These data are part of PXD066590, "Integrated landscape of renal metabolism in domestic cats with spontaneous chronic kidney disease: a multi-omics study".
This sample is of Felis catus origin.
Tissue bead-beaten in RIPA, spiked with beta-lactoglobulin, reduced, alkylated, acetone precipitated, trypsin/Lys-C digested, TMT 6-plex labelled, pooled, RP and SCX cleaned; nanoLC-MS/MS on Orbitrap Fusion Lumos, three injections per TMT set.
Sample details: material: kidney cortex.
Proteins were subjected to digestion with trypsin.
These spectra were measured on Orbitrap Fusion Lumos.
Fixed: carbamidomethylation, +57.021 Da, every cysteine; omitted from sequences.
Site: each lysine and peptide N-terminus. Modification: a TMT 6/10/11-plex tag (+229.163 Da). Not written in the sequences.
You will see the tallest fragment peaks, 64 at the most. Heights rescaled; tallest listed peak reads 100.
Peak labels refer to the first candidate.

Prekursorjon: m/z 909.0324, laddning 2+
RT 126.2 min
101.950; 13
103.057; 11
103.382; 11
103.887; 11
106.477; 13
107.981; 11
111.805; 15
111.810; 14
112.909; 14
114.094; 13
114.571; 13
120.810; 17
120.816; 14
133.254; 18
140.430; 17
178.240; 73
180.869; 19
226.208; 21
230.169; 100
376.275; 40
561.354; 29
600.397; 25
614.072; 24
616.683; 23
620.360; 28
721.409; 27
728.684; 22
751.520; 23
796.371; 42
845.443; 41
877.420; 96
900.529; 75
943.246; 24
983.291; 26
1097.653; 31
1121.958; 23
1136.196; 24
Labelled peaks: 376.275: y1 +K | 561.354: y3 +AN | 900.529: y6 +PEL | 620.360: b4 | 721.409: b5 +T | 230.169: intact tag
Proposed sequence: SVFGTPVPELANK (confidence 90%)
Modified residues: only the fixed ones; Molecular formula: C78[13C]8H139N17[15N]2O23; Theoretical neutral mass: 1816.0500 Da; Precursor mass error: +0.1 ppm; Matched intensity: 29%; Cleavages seen: 5 of 12; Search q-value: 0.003; Taxon: Felis catus; Observed mass: 1816.050 Da; Order not shown by the fragments: S1-G4, P6-V7, P8-L10, A11-N12